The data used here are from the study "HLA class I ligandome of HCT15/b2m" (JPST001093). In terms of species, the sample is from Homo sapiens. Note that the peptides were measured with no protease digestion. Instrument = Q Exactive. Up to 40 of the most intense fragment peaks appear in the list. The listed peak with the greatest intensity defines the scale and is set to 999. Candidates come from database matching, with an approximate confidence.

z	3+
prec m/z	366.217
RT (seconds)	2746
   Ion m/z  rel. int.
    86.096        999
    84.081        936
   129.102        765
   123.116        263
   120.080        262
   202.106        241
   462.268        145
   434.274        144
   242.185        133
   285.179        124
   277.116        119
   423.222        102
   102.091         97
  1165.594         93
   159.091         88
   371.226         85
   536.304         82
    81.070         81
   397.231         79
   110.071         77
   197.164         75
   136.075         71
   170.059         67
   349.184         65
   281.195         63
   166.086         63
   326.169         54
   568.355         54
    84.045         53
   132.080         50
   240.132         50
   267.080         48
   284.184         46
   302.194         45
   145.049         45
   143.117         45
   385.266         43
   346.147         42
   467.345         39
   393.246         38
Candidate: KYGIVLKEF
Confidence: firm
Runners-up: -
Calculated mass: 1095.6328 Da; Intensity explained: 53%; Bonds covered: 5 of 8; Source protein: General transcription factor IIF subunit 1 (GTF2F1, P35269); Species: Homo sapiens
Peak annotations:
ion	m/z
y1+	166.086
y3+	423.222
y4+	536.304
b3+	349.184
b4+	462.268
y2-H2O+	277.116
b7-NH3++	393.246
a4+	434.274
int. LKE	371.226
immonium E-H2O	84.045
immonium K-NH3	84.081
immonium L/I	86.096
immonium F	120.080
immonium Y	136.075